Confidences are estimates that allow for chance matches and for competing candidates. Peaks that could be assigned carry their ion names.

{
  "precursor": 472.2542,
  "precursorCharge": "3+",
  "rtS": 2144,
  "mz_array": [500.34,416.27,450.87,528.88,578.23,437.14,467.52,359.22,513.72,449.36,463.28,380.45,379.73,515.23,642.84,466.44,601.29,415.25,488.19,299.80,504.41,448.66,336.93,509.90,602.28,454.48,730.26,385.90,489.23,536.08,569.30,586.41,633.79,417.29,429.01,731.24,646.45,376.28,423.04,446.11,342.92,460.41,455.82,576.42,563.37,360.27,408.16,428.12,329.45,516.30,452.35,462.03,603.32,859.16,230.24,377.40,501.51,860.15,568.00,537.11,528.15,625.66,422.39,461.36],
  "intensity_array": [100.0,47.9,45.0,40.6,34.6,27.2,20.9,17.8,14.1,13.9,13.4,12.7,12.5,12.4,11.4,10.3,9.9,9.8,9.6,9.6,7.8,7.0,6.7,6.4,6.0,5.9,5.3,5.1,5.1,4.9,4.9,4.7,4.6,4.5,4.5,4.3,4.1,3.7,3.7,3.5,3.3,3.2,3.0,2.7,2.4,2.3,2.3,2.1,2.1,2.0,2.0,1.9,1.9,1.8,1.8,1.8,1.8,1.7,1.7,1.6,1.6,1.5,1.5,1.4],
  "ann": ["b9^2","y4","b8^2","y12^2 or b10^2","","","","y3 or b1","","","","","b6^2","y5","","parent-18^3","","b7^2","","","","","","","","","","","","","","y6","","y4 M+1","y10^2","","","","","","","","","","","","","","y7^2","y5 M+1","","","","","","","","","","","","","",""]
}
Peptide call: [+229.1629]-EAEAGAAAVGPSR (near certain)
Molecular formula: C56[13C]4H100N17[15N]O21
Calculated mass: 1413.7415 Da
Mass error: -0.5 ppm
Backbone bonds with an ion: 5 of 12
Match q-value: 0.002

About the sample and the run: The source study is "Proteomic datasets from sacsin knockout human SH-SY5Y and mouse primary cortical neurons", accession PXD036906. The sample analysed here came from Mus musculus. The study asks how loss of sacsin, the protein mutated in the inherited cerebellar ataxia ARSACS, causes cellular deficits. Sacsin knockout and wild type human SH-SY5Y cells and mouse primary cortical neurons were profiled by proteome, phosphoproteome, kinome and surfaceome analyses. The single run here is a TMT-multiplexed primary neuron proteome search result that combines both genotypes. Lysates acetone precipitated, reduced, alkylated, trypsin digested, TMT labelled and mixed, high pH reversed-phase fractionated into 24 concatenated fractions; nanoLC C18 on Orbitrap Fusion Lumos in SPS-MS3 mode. Protein digestion was performed with trypsin. MS2 fragmentation method: CID. Fragment masses are of low resolution, good to about 0.5 m/z.